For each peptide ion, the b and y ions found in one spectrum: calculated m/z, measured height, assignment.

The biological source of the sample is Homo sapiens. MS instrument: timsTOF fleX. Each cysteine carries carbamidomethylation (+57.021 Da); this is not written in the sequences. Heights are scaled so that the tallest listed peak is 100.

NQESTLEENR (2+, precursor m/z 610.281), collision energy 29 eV
[243.109:30] <b2>
[289.162:100] <y2>
[372.151:42] <b3>
[418.204:49] <y3>
[459.183:43] <b4>
[547.247:76] <y4>
[660.331:48] <y5>
[761.379:57] <y6>
[802.358:24] <b7>
[848.411:79] <y7>
[977.453:62] <y8>
[1105.512:38] <y9>

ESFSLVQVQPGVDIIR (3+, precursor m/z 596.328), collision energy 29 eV
[451.182:82] <b4>
[516.314:62] <y4>
[564.266:100] <b5>
[615.382:66] <y5>
[663.335:78] <b6>
[672.404:75] <y6>
[769.457:81] <y7>
[791.393:82] <b7>
[890.462:83] <b8>
[897.515:75] <y8>
[996.584:19] <y9>

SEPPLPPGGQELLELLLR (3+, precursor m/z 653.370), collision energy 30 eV
[288.203:24] <y2>
[378.753:53] <y6 2+>
[401.287:53] <y3>
[411.187:21] <b4>
[435.295:35] <y7 2+>
[499.816:26] <y8 2+>
[514.371:13] <y4>
[524.271:70] <b5>
[621.324:17] <b6>
[643.414:30] <y5>
[669.393:45] <y12 2+>
[717.919:100] <y13 2+>
[718.377:17] <b7>
[756.498:78] <y6>
[822.988:29] <y15 2+>
[832.420:71] <b9>
[869.582:39] <y7>
[871.514:33] <y16 2+>
[998.624:19] <y8>
[1089.521:30] <b11>
[1315.689:18] <b13>
[1337.779:55] <y12>
[1444.732:23] <b14>
[1557.816:10] <b15>

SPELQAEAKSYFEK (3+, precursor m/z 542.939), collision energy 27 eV
[314.135:53] <b3>
[427.219:52] <b4>
[436.729:100] <y7 2+>
[477.748:43] <b9 2+>
[536.769:8] <y9 2+>
[586.287:25] <y4>
[600.798:68] <y10 2+>
[626.314:5] <b6>
[657.340:7] <y11 2+>
[673.319:62] <y5>
[721.862:26] <y12 2+>
[770.388:58] <y13 2+>
[801.414:22] <y6>
[826.394:37] <b8>
[872.451:24] <y7>
[954.489:48] <b9>
[1001.494:8] <y8>
[1072.531:19] <y9>

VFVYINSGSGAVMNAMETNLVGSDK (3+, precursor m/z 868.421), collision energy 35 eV
[346.213:21] <b3>
[349.172:72] <y3>
[406.193:61] <y4>
[505.262:48] <y5>
[509.276:62] <b4>
[547.263:100] <y10 2+>
[582.782:62] <y11 2+>
[618.346:36] <y6>
[622.360:56] <b5>
[639.803:57] <y12 2+>
[732.389:61] <y7>
[823.435:41] <b7>
[833.436:36] <y8>
[880.456:50] <b8>
[890.914:47] <y18 2+>
[962.479:29] <y9>
[967.488:25] <b9>
[1047.993:60] <y21 2+>
[1093.519:41] <y10>
[1095.547:56] <b11>
[1129.525:39] <y22 2+>
[1164.557:22] <y11>
[1179.059:44] <y23 2+>
[1194.615:23] <b12>
[1278.599:49] <y12>
[1409.640:57] <y13>

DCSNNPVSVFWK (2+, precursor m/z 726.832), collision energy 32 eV
[276.065:28] <b2>
[333.192:46] <y2>
[363.097:55] <b3>
[477.140:32] <b4>
[480.261:20] <y3>
[579.329:29] <y4>
[591.183:64] <b5>
[666.361:77] <y5>
[688.236:22] <b6>
[765.429:4] <y6>
[787.304:29] <b7>
[862.482:100] <y7>
[874.336:19] <b8>
[973.404:19] <b9>
[976.525:54] <y8>
[1090.568:11] <y9>
[1120.473:3] <b10>
[1177.600:17] <y10>
[1306.552:24] <b11>

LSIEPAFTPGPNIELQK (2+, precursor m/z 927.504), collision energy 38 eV
[443.250:84] <b4>
[517.298:56] <y4>
[540.303:34] <b5>
[611.340:40] <b6>
[630.382:69] <y5>
[758.408:100] <b7>
[841.478:26] <y7>
[859.456:61] <b8>
[995.552:57] <y9>
[1096.600:9] <y10>
[1224.626:25] <b12>
[1243.668:45] <y11>
[1337.710:23] <b13>
[1411.758:21] <y13>